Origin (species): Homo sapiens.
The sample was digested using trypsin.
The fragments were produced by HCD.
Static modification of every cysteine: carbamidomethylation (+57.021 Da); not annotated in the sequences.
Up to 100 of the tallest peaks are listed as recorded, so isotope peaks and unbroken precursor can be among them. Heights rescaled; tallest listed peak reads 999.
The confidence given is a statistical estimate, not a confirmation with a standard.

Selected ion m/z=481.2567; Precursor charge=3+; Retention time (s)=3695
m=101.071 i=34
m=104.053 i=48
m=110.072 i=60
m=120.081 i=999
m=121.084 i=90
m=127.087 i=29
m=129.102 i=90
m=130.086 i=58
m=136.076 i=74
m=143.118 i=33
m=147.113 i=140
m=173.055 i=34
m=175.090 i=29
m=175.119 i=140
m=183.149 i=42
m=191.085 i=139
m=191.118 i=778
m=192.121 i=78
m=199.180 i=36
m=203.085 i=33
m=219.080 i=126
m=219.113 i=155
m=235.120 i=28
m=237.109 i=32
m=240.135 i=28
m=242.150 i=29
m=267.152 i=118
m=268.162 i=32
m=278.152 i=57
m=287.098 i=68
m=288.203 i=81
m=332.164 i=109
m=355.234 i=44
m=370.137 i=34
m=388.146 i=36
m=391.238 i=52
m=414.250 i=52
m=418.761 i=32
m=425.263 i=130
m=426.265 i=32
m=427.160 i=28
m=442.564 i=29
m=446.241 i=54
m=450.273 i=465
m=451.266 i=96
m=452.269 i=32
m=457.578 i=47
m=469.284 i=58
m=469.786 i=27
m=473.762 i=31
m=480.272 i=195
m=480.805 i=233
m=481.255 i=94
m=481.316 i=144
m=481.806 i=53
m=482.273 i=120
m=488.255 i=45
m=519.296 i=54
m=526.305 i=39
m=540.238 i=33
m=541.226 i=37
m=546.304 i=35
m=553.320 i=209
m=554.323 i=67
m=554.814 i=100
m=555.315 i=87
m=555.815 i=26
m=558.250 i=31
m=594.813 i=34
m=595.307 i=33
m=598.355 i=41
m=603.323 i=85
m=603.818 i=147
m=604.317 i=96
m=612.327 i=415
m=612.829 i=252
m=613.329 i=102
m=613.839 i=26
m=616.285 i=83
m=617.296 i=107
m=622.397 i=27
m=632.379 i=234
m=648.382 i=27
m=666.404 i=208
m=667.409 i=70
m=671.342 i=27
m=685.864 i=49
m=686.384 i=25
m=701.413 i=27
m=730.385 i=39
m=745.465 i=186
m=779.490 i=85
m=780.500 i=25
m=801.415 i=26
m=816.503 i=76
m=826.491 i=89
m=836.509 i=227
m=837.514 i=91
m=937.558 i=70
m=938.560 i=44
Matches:
1. AFN[Deamidated]GNTGLIQHLR [confident, 99%]
Modifications: deamidation on N3 | Calculated monoisotopic mass: 1440.7474 Da | Backbone bonds with an ion: 12 of 12 | From protein: Zinc finger protein with KRAB and SCAN domains 8 (ZKSCAN8, Q15776) | Protein's organism: Homo sapiens | Precursor neutral mass: 1440.748 Da | Stretches of unproven order: none
Marked peaks: 101.071: imm Q; 110.072: imm H; 120.081: imm F; 121.084: imm F isotope; 173.055: internal N[Deamidated]G; 175.119: y1; 191.118: a2; 192.121: a2 isotope; 219.113: b2; 242.150: internal IQ; 287.098: internal N[Deamidated]GN; 288.203: y2; 355.234: internal LIQ; 388.146: internal N[Deamidated]GNT; 418.761: y7++; 425.263: y3; 426.265: y3 isotope; 457.578: y12+++; 469.284: y8++; 469.786: y8++ isotope; 481.255: parent+++; 526.305: y9++; 546.304: y10-NH3++; 553.320: y4; 554.323: y4 isotope; 554.814: y10++; 555.315: y10++ isotope; 555.815: y10++ 2nd isotope; 603.323: y11-H2O++; 603.818: y11-NH3++; 604.317: y11-NH3++ isotope; 612.327: y11++; 612.829: y11++ isotope; 613.329: y11++ 2nd isotope; 666.404: y5; 667.409: y5 isotope; 685.864: y12++; 779.490: y6; 780.500: y6 isotope; 836.509: y7; 837.514: y7 isotope; 937.558: y8; 938.560: y8 isotope